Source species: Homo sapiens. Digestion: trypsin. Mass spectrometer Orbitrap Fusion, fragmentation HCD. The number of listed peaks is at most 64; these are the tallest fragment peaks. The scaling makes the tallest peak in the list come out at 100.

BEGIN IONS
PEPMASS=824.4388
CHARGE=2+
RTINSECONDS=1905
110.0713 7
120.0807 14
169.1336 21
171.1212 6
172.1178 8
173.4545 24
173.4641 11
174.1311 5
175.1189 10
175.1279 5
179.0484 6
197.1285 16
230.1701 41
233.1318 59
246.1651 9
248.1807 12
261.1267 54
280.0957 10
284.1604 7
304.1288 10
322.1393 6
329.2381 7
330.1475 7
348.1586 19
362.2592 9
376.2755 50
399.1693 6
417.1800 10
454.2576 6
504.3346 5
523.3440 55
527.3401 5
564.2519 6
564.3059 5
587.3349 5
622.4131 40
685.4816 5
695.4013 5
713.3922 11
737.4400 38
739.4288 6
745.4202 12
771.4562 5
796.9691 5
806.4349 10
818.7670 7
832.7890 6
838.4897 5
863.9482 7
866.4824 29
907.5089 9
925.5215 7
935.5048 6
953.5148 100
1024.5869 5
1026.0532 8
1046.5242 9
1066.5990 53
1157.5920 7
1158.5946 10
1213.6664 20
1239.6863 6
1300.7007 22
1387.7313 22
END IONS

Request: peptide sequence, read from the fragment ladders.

The neutral mass calculated from the precursor m/z 824.4388 and charge 2+ is 1646.863 Da.

Reading from the C-terminal end, the y series starts at water plus a proton (19.018):
y1 376.2755: +357.2577 = K(+229.16)
y2 523.3440: +147.0685 = F
y3 622.4131: +99.0691 = V
y4 737.4400: +115.0269 = D
y5 866.4824: +129.0424 = E
y6 953.5148: +87.0324 = S
y7 1066.5990: +113.0842 = L/I
y8 1213.6664: +147.0674 = F
y9 1300.7007: +87.0343 = S
y10 1387.7313: +87.0306 = S
Subtract the last y ion from the whole peptide (MH+): 260.14 = a gap that fits F + L/I, or L/I + M(+15.99) (order open)

b ladder from the N-terminus, baseline proton = 1.007:
b2 261.1267: +260.1194 = a gap that fits L/I + M(+15.99), or P + Y (order open)
b3 348.1586: +87.0319 = S

Putting the steps together: (260.1194 Da)SSFLSEDVFK[TMT6plex]. This is not a full sequence. L stands for leucine or isoleucine, which have the same mass.

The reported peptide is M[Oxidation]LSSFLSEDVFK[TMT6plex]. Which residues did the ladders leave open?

- M[Oxidation]L: calculated 260.119, observed 260.1194
The whole peptide comes to 1646.843 Da, against 1646.863 measured.

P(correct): 90%
Peak identities: 953.5148 [y6], 233.1318 [a2], 523.3440 [y2], 261.1267 [b2], 1066.5990 [y7], 376.2755 [y1], 230.1701 [whole tag], 622.4131 [y3], 737.4400 [y4], 866.4824 [y5], 1300.7007 [y9], 1387.7313 [y10], 1213.6664 [y8], 348.1586 [b3], 197.1285 [b2-CH4SO], 120.0807 [imm. F], 304.1288 [internal SSF-H2O], 417.1800 [b4-H2O], 284.1604 [b3-CH4SO], 330.1475 [b3-H2O], 935.5048 [y6-H2O], 564.2519 [b5-H2O], 322.1393 [internal SSF]